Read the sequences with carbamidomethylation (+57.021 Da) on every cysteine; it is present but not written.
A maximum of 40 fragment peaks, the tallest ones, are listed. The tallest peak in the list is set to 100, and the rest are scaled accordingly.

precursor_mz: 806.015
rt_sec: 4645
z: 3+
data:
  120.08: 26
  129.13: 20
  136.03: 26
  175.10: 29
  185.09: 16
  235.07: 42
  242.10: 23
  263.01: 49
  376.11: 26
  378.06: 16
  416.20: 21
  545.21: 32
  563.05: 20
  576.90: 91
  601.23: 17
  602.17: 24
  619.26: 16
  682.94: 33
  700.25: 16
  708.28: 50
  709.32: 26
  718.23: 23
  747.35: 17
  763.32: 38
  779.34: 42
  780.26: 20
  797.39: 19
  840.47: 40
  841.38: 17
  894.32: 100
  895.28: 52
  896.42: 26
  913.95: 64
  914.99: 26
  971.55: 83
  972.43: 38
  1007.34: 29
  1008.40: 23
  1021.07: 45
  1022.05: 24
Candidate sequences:
1. QIFDDVCGDDDEIDAYELQR (confident)
Modifications: only the fixed ones | Calculated mass: 2415.0172 Da | Share of listed intensity explained: 44% | Backbone bonds with an ion: 10 of 19 | Precursor neutral mass: 2415.023 Da | Residues the ladder does not order: Q1-I2, F3-D5, C7-E12, L18-Q19
Matched peaks:
120.08 → imm. F
136.03 → imm. Y
175.10 → y1
242.10 → b2
416.20 → y3
545.21 → y4
601.23 → b5-H2O
602.17 → b5-NH3
619.26 → b5
700.25 → b6-H2O
708.28 → y5
709.32 → y5 isotope
718.23 → b6
779.34 → y6
780.26 → y6 isotope
894.32 → y7
895.28 → y7 isotope
1007.34 → y8
1008.40 → y8 isotope

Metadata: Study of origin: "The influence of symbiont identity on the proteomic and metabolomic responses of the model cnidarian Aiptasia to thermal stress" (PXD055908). Taxon: Exaiptasia diaphana. Experimental condition: material: host tissue fraction (symbionts removed). The protease used was trypsin. Precursors were fragmented using HCD; instrument: Orbitrap Fusion Lumos. Expect fragment mass errors of up to 0.5 m/z.